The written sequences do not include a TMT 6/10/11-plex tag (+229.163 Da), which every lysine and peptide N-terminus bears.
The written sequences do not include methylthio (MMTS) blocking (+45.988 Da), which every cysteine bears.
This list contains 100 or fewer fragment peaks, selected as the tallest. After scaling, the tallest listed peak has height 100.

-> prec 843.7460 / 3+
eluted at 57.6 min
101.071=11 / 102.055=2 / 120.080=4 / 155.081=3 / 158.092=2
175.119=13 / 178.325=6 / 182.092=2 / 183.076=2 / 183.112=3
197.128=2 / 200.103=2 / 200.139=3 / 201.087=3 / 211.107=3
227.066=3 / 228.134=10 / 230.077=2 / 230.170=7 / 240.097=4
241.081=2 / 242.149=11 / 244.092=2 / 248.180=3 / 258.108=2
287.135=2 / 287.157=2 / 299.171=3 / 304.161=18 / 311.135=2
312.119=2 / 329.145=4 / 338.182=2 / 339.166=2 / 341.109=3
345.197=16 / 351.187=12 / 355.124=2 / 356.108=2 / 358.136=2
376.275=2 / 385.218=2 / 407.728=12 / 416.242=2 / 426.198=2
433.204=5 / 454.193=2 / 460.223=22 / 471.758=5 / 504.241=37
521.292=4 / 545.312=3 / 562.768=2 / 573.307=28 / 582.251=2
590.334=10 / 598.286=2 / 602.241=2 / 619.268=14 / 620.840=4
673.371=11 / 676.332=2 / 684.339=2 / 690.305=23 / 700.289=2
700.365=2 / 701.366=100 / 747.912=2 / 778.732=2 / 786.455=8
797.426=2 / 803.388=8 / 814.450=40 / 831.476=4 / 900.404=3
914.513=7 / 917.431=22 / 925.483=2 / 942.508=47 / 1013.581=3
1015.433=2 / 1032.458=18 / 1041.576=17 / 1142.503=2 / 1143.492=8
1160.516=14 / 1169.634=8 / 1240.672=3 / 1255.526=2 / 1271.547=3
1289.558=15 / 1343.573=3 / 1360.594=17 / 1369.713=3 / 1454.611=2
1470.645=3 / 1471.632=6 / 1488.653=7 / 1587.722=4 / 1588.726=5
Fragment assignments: 175.12 y(1) +R; 304.16 y(2) +E; 433.20 y(3) +E; 504.24 y(4) +A; 619.27 y(5) +D; 690.31 y(6) +A; 803.39 y(7) +L; 917.43 y(8) +N; 1032.46 y(9) +D; 1160.52 y(10) +Q; 1289.56 y(11) +E; 1360.59 y(12) +A; 1488.65 y(13) +Q; 1587.72 y(14) +V; 345.20 b(1) +N(deam); 460.22 b(2) +D; 573.31 b(3) +L; 701.37 b(4) +Q; 814.45 b(5) +L; 942.51 b(6) +Q; 1041.58 b(7) +V; 1169.63 b(8) +Q; 1240.67 b(9) +A; 1369.71 b(10) +E; 158.09 y(1)-NH3; 287.14 y(2)-NH3; 602.24 y(5)-NH3; 900.40 y(8)-NH3; 1015.43 y(9)-NH3; 1142.50 y(10)-H2O; 1143.49 y(10)-NH3; 1271.55 y(11)-H2O; 1343.57 y(12)-NH3; 1470.65 y(13)-H2O; 1471.63 y(13)-NH3; 684.34 b(4)-NH3; 797.43 b(5)-NH3; 925.48 b(6)-NH3; 545.31 a(3); 673.37 a(4); 786.46 a(5); 914.51 a(6); 1013.58 a(7); 183.08 internal AE-H2O; 200.10 internal QA; 200.14 internal QV-CO; 201.09 internal AE; 228.13 internal QV; 230.08 internal DN; 240.10 internal EQ-H2O; 242.15 internal LQ; 244.09 internal QD; 258.11 internal EQ; 299.17 internal VQA; 311.14 internal QAE-H2O; 329.15 internal QAE; 358.14 internal QDN; 101.07 immonium Q; 102.06 immonium E; 230.17 whole tag; 1588.73 y(14) iso1
Putative peptide: N(deam)DLQLQVQAEQDNLADAEER - 99%
Molecular formula: C101[13C]4H170N29[15N]O42
Theoretical neutral mass: 2528.2193 Da
Matched intensity: 84%
Protein's organism: Mus musculus
Precursor neutral mass: 2528.216 Da
Residues whose order the peaks leave open: none

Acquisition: Species: Mus musculus. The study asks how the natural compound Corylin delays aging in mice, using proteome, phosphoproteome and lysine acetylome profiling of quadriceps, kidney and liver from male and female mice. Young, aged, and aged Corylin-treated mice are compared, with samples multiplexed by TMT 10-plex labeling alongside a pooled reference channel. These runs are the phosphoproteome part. Sample details: strain: C57BL/6J; material: quadriceps muscle; extract: TiO2 phosphopeptide enrichment (acetyl-lysine flow-through); sex: female; mixed groups: young, aged, aged + Corylin, pooled reference. Proteolytic enzyme: trypsin. MS/MS acquired on Orbitrap Fusion Lumos.